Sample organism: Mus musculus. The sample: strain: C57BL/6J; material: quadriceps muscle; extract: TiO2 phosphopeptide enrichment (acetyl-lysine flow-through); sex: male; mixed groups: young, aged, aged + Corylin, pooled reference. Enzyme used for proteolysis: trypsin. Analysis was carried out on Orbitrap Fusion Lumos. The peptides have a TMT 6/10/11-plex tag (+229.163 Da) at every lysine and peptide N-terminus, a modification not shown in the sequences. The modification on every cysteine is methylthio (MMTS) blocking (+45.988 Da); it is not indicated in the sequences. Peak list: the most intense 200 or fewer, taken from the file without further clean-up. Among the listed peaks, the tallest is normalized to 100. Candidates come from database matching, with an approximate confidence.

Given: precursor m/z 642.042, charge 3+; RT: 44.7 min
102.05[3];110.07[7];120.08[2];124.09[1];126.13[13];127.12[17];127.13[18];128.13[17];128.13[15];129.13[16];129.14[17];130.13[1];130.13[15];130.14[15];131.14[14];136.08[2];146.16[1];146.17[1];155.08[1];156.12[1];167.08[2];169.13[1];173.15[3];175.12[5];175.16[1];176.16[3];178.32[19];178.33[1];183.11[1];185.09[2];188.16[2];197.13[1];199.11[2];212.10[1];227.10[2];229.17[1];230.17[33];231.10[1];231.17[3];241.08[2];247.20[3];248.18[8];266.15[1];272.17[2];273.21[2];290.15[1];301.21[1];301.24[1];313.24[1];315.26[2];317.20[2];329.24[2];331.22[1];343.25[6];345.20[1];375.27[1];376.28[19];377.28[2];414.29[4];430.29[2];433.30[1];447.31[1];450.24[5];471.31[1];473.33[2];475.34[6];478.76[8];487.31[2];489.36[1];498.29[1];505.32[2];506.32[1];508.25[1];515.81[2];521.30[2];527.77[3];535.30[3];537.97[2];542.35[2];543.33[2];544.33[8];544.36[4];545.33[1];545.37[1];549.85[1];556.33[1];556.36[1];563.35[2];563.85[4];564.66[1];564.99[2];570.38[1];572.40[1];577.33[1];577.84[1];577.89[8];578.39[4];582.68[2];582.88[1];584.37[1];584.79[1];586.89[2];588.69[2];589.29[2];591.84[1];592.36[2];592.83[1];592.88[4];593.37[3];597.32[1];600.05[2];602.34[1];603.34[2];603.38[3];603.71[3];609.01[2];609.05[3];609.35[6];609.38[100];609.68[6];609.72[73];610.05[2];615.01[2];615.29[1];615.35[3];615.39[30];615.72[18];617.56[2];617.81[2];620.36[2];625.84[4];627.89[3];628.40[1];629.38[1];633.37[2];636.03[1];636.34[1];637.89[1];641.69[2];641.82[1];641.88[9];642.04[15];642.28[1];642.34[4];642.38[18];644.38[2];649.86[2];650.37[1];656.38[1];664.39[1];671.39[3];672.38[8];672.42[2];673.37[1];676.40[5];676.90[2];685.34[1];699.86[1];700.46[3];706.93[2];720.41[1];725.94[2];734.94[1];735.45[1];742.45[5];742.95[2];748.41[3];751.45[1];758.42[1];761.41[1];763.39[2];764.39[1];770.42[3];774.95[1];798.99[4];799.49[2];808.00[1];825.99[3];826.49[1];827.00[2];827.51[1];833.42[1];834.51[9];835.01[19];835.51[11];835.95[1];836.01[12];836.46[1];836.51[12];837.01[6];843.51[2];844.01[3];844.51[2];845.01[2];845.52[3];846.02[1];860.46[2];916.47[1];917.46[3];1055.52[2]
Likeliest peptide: LAEEPKGVS(+79.97)VK
Confidence: 99%
Modified residues: phosphorylation on S9; Cleavages seen: 8 of 10; Taxon: Mus musculus
Fragment matches: 102.05 -> immonium E, 126.13 -> tag reporter, 127.12 -> tag reporter, 127.13 -> tag reporter, 128.13 -> tag reporter, 128.13 -> tag reporter, 129.13 -> tag reporter, 129.14 -> tag reporter, 130.13 -> tag reporter, 130.13 -> tag reporter, 130.14 -> tag reporter, 131.14 -> tag reporter, 230.17 -> cleaved tag, 231.17 -> cleaved tag iso1, 315.26 -> a1, 343.25 -> b1, 376.28 -> y1, 377.28 -> y1 iso1, 414.29 -> b2, 475.34 -> y2, 543.33 -> b3, 544.36 -> y3-H3PO4, 545.37 -> y3-H3PO4 iso1, 563.85 -> b6^2, 577.89 -> y7-H3PO4^2, 578.39 -> y7-H3PO4^2 iso1, 592.36 -> b7^2, 609.38 -> precursor-H3PO4^3, 609.72 -> precursor-H3PO4^3 iso1, 610.05 -> precursor-H3PO4^3 iso2, 642.04 -> precursor^3, 642.38 -> precursor^3 iso1, 644.38 -> a4, 672.38 -> b4, 676.40 -> b9-H3PO4^2, 676.90 -> b9-H3PO4^2 iso1, 700.46 -> y5-H3PO4, 706.93 -> y9-H3PO4^2, 725.94 -> b10-H3PO4^2, 742.45 -> y10-H3PO4^2, 742.95 -> y10-H3PO4^2 iso1